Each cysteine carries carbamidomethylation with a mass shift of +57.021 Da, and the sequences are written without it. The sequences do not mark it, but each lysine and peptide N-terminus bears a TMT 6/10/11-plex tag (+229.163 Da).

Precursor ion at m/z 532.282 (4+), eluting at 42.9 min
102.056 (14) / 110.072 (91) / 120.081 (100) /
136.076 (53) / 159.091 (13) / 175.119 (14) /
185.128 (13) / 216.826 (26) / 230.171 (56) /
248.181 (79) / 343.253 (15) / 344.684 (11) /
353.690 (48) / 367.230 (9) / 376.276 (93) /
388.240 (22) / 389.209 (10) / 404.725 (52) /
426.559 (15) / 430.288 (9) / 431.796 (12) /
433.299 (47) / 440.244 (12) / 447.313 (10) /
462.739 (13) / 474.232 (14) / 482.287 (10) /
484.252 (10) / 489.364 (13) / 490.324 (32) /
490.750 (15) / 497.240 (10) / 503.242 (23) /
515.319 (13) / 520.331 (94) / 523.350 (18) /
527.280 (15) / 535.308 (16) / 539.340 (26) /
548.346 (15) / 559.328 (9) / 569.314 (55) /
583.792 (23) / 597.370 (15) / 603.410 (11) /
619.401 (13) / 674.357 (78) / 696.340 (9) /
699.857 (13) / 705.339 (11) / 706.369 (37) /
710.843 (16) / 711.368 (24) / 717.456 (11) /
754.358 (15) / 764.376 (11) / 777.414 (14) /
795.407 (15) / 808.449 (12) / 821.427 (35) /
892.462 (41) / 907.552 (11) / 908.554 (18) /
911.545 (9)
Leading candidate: IFINNEWHDSVSGK + a sodium ion in place of a proton (+21.982 Da) (site open) (prob. 90%)
Measured neutral mass: 2125.099 Da
Fragment assignments:
* 120.08 = imm(F)
* 520.33 = y3
* 376.28 = y1
* 110.07 = imm(H)
* 230.17 = tag ion
* 433.30 = y2
* 490.32 = b2
* 583.79 = y8++
* 710.84 = b9++
* 754.36 = b10++
* 343.25 = b1
* 490.75 = y7++
* 102.06 = imm(E)
* 619.40 = y4
* 159.09 = imm(W)
* 705.34 = y10++
* 717.46 = b4
* 603.41 = b3
* 696.34 = y10-H2O++

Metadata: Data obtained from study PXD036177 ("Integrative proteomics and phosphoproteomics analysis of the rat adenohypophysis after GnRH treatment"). The sample comes from Rattus norvegicus. Experimental condition: material: adenohypophysis; multiplexed conditions: negative control and GnRH (gonadorelin) treated. Enzyme: trypsin. Which instrument and fragmentation? Q Exactive HF and HCD.